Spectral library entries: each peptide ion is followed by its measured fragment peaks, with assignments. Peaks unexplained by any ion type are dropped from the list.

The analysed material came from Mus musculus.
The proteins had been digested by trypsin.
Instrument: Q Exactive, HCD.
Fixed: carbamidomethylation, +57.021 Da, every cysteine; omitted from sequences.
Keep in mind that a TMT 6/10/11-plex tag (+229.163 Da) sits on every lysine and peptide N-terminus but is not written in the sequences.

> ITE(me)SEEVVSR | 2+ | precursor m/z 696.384
- 102.056 <7.80%> = imm E
- 112.087 <6.46%> = imm R-NH3
- 158.093 <11.61%> = y1-NH3
- 175.119 <31.67%> = y1
- 230.170 <100.00%> = intact tag
- 245.125 <12.63%> = y2-NH3
- 262.151 <6.80%> = y2
- 315.260 <24.89%> = a1
- 343.255 <18.86%> = b1
- 344.193 <4.24%> = y3-NH3
- 346.124 <5.29%> = int(SEE)
- 444.303 <9.79%> = b2
- 460.289 <21.24%> = y4
- 587.360 <11.59%> = b3
- 589.330 <10.90%> = y5
- 674.393 <8.95%> = b4
- 687.378 <6.28%> = p-H2O++
- 775.438 <3.76%> = a5
- 803.436 <15.17%> = b5
- 805.398 <5.35%> = y7
- 904.483 <6.73%> = a6
- 932.478 <40.60%> = b6
- 948.463 <6.51%> = y8
- 1031.549 <11.62%> = b7
- 1049.512 <21.88%> = y9
- 1130.615 <3.94%> = b8
Reliability: strong

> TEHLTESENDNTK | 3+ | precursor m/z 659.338
- 110.072 <54.12%> = imm H
- 230.171 <61.32%> = intact tag
- 299.164 <61.01%> = b3++
- 331.220 <16.10%> = b1
- 355.706 <12.45%> = b4++
- 376.276 <70.92%> = y1
- 397.224 <39.47%> = b5-H2O++
- 406.230 <20.89%> = b5++
- 432.265 <11.89%> = a2
- 460.261 <80.53%> = b2
- 461.744 <13.52%> = b6-H2O++
- 477.324 <33.55%> = y2
- 505.262 <14.71%> = b7-H2O++
- 569.325 <30.94%> = a3
- 591.367 <26.01%> = y3
- 597.320 <100.00%> = b3
- 710.404 <17.03%> = b4
- 820.435 <12.21%> = y5
Reliability: very strong